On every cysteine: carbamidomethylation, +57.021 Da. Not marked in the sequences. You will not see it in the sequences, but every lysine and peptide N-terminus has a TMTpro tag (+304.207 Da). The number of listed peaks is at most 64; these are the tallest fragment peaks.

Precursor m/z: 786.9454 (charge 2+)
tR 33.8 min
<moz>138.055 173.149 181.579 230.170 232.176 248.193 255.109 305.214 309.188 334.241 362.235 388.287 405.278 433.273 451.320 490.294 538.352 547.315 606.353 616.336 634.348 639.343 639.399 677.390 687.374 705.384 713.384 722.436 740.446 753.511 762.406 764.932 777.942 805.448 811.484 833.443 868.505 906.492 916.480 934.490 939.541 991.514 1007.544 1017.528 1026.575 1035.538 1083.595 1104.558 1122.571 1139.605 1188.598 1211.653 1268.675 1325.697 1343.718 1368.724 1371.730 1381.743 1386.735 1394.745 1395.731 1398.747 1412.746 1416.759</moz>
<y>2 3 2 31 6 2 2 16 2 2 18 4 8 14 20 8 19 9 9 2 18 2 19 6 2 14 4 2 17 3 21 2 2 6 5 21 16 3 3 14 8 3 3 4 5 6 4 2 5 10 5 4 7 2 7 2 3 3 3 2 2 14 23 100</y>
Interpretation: GAGGSAGATTSK (confidence 99%)
PTMs: only the fixed ones
Formula: C53[13C]14H115N15[15N]4O23
Bond coverage: 11 of 11
Taxon: Mus musculus
Observed mass: 1571.876 Da
Stretches of unproven order: none
Fragment annotation: {"833.443": "b8", "762.406": "b7", "451.320": "y1", "639.399": "y3", "538.352": "y2", "634.348": "b5", "362.235": "b1", "740.446": "y4", "868.505": "y6", "305.214": "intact tag", "705.384": "b6", "934.490": "b9", "433.273": "b2", "547.315": "b4", "606.353": "a5", "405.278": "a2", "939.541": "y7", "490.294": "b3", "677.390": "a6", "1035.538": "b10", "805.448": "a8", "811.484": "y5", "1122.571": "b11", "1026.575": "y8", "1083.595": "y9", "1017.528": "b10-H2O", "1211.653": "y11", "916.480": "b9-H2O", "1007.544": "a10", "906.492": "a9", "1104.558": "b11-H2O", "687.374": "b6-H2O", "616.336": "b5-H2O", "777.942": "precursor-H2O 2+", "722.436": "y4-H2O", "334.241": "a1"}

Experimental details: The sample was taken from Mus musculus. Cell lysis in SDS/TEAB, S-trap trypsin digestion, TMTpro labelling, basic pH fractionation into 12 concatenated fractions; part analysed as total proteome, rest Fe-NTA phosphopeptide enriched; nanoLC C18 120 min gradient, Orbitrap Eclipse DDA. Recorded for this sample: material: chondrocytes; extract: total protein (unenriched); fraction: 04. Enzyme used for proteolysis: trypsin.